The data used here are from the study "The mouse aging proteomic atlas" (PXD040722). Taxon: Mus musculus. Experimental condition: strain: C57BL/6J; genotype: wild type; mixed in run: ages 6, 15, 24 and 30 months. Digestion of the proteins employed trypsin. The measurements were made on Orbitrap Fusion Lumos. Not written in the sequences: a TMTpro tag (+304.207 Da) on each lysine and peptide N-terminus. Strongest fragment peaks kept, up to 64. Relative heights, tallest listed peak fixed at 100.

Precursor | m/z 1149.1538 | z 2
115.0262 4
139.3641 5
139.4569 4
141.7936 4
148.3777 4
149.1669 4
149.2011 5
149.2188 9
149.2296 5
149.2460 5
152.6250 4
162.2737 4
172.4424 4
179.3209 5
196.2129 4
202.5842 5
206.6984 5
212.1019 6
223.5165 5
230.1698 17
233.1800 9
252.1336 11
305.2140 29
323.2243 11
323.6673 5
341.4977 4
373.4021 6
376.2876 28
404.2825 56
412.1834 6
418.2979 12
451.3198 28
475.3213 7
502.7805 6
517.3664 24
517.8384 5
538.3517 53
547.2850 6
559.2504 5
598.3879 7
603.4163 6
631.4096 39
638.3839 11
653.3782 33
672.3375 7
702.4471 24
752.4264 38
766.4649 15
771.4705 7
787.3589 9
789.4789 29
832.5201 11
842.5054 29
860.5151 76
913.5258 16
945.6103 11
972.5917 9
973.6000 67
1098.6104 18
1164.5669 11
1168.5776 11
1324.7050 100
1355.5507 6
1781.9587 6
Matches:
  VLNASAIPEGQFIDSK	0.99
Modifications: only the fixed ones
Elemental formula: C91[13C]14H171N21[15N]4O31
Calculated mass: 2296.2924 Da
Share of listed intensity explained: 71%
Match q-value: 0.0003
Precursor neutral mass: 2296.293 Da
Peak assignments: 1324.7050 (y9); 860.5151 (b6); 973.6000 (b7); 404.2825 (b1); 538.3517 (y2); 631.4096 (b3); 653.3782 (y3); 305.2140 (whole tag); 789.4789 (b5); 842.5054 (b6-H2O); 451.3198 (y1); 376.2876 (a1); 702.4471 (b4); 517.3664 (b2); 1098.6104 (y7); 913.5258 (y5); 766.4649 (y4); 945.6103 (a7); 832.5201 (a6); 771.4705 (b5-H2O); 672.3375 (internal-PEGQFI); 603.4163 (a3); 412.1834 (internal-PEGQ); 559.2504 (internal-PEGQF)